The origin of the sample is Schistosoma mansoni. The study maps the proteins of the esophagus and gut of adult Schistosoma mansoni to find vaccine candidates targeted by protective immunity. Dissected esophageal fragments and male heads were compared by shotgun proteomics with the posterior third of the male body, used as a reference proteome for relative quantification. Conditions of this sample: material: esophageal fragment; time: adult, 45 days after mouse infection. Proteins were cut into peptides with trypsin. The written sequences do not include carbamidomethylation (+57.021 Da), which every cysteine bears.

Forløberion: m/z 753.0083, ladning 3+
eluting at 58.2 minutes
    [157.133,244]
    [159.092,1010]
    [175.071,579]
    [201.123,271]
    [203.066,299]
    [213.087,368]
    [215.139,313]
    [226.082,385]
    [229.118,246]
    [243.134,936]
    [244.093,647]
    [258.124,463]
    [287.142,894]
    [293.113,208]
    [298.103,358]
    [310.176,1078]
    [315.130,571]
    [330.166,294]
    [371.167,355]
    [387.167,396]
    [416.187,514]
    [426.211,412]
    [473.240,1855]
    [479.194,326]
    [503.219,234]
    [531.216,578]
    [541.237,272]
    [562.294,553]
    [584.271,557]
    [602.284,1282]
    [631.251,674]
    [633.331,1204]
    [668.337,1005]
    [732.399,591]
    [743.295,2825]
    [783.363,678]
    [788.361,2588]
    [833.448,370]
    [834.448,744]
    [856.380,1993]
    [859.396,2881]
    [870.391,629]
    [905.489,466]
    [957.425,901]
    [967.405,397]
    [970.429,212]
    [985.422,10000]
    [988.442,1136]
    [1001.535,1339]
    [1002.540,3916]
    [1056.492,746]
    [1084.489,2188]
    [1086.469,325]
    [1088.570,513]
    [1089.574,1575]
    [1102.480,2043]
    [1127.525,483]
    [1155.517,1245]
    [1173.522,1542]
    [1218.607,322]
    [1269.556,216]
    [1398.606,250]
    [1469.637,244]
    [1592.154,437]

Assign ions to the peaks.
310.176 = y2 +YK, 473.240 = y3 +Y, 602.284 = y4 +E, 788.361 = y5 +W, 859.396 = y6 +A, 988.442 = y7 +E, 1102.480 = y8 +N, 1173.522 = y9 +A, 203.066 = b2 +DS, 531.216 = b5 +DGR, 743.295 = b7 +PD, 856.380 = b8 +I, 985.422 = b9 +E, 1084.489 = b10 +V, 1155.517 = b11 +A, 1398.606 = b13 +NE, 1469.637 = b14 +A, 584.271 = y4-H2O, 970.429 = y7-H2O, 967.405 = b9-H2O, 175.071 = a2, 503.219 = a5, 957.425 = a9, 1056.492 = a10, 1127.525 = a11, 201.123 = int DI-CO, 213.087 = int PD, 215.139 = int IE-CO, 226.082 = int NE-H2O, 229.118 = int DI, 243.134 = int IE, 244.093 = int NE, 258.124 = int AW, 293.113 = int EY, 315.130 = int ANE, 387.167 = int EAW, 416.187 = int SDGR, 426.211 = int DGRP, 479.194 = int WEY, 159.092 = imm W

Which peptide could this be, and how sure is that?
1) DSDGRPDIEVANEAWEYYK - near certain

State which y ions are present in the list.
y2, y3, y4, y5, y6, y7, y8 and y9.

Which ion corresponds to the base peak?
Ion: b9. m/z: 985.422. Corresponds to the first 9 residues (DSDGRPDIE), charge 1+.

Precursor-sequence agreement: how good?
That is an error of +2.6 ppm, since the calculated m/z is 753.0063.